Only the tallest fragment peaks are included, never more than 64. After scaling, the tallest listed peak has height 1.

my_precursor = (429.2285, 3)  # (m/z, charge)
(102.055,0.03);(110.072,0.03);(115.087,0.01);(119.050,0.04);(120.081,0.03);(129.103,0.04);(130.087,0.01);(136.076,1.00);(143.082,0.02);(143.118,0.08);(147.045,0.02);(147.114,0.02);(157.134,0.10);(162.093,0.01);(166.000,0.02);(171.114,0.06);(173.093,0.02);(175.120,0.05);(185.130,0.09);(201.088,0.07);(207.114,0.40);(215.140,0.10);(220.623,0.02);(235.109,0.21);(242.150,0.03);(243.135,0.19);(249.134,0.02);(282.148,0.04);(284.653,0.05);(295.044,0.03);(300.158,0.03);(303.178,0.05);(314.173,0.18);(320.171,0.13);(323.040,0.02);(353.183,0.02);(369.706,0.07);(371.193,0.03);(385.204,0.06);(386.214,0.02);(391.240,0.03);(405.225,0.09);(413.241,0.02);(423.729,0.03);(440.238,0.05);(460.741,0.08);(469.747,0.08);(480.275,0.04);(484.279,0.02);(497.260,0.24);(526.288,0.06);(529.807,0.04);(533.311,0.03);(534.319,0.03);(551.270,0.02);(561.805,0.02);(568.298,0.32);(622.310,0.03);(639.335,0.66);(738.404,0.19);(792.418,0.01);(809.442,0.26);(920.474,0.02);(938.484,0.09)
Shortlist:
1. YALEAVAAGHQR (confidence 0.99)
Modified residues: none
Calculated monoisotopic mass: 1284.6575 Da
Error: +4.8 ppm
Cleavages seen: 11 of 11
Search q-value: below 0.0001
Precursor neutral mass: 1284.664 Da
Stretches of unproven order: none
Annotated peaks: Imm-Y at 136.076, y(6) at 639.335, a(2) at 207.114, y(5) at 568.298, y(8) at 809.442, y(4) at 497.260, b(2) at 235.109, y(7) at 738.404, int LE at 243.135, int ALE at 314.173, y(6)^2 at 320.171, int LE-28 at 215.140, int AL-28 at 157.134, y(8)^2 at 405.225, y(9) at 938.484, int AL at 185.130, int AV-28 at 143.118, y(9)-18^2 at 460.741, y(9)^2 at 469.747, int EA at 201.088, y(7)^2 at 369.706, int AV at 171.114, y(10)^2 at 526.288, y(2) at 303.178, y(1) at 175.120, y(3) at 440.238, y(5)^2 at 284.653, int EAV-18 at 282.148, y(6)-17 at 622.310, Imm-H at 110.072, int EAV at 300.158, int AVA at 242.150, Imm-E at 102.055, int EAVA at 371.193, y(11)^2 at 561.805, int EA-28 at 173.093, y(4)^2 at 249.134, y(5)-17 at 551.270, int LEAV at 413.241, y(9)-18 at 920.474, y(3)^2 at 220.623, int AA at 143.082, y(8)-17 at 792.418, int AA-28 at 115.087

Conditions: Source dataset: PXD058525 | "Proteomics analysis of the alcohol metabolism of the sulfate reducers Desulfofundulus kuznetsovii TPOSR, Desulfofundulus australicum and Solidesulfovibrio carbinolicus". Sample conditions: material: cells; genotype: wild type; treatment: electron donor: methanol; dose: 20 mM; medium: sulfate basal medium with cobalt and vitamin B12; time: mid-exponential phase. The protease used was trypsin. Mass spectrometer: Orbitrap Exploris 480. Fragmentation method: HCD.